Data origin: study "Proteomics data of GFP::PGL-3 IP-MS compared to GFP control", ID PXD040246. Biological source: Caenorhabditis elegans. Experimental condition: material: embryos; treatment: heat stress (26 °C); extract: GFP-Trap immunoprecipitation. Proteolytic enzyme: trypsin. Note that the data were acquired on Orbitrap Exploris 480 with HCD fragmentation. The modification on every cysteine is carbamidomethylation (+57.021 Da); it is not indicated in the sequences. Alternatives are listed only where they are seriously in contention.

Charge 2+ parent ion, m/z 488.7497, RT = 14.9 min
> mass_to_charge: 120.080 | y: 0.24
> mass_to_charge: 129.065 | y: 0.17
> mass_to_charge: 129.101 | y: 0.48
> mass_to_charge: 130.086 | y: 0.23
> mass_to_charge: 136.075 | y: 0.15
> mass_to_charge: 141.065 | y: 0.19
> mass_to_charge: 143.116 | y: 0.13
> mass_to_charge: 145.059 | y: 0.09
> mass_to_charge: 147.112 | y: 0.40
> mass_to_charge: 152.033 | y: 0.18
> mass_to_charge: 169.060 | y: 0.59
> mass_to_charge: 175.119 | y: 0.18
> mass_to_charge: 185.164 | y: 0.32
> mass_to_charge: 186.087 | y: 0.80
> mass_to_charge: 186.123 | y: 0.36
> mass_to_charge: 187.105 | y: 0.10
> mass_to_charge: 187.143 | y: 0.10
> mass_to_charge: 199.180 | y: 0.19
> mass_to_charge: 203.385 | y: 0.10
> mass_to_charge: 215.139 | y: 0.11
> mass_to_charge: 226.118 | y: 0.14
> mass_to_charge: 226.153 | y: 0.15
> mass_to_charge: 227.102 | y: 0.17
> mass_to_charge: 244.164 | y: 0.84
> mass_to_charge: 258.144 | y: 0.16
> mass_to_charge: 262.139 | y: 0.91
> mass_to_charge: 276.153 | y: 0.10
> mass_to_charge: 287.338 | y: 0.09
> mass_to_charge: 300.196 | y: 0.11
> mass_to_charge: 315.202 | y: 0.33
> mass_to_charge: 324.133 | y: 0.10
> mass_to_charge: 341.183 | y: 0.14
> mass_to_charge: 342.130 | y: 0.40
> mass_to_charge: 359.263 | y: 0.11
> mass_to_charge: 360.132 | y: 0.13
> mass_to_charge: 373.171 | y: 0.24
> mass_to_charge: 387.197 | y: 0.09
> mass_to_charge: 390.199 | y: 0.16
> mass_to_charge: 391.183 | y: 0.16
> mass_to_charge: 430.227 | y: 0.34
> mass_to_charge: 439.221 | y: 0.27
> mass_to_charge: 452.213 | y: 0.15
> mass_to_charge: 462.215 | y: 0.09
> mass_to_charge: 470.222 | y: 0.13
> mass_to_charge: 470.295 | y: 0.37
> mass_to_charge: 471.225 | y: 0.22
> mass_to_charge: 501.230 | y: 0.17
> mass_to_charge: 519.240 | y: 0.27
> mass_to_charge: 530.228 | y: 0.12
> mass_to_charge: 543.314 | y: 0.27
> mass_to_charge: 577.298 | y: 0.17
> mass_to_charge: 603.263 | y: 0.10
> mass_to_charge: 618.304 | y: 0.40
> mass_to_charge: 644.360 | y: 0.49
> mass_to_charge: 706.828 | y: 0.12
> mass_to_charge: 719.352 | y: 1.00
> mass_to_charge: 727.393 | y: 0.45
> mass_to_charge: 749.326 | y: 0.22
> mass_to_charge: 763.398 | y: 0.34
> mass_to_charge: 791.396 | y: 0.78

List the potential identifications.
SGITVENEK
Probability: 99%

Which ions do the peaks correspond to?
147.112 -> y1 +K, 276.153 -> y2 +E, 390.199 -> y3 +N, 519.240 -> y4 +E, 618.304 -> y5 +V, 719.352 -> y6 +T, 145.059 -> b2 +SG, 258.144 -> b3 +I, 129.101 -> y1-H2O, 130.086 -> y1-NH3, 373.171 -> y3-NH3, 501.230 -> y4-H2O, 341.183 -> b4-H2O

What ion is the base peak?
m/z 719.352 represents y6, namely the last 6 residues (TVENEK), charge 1+.

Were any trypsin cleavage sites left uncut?
None present.

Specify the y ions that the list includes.
y1, y2, y3, y4, y5 and y6.

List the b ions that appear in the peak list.
b2 and b3.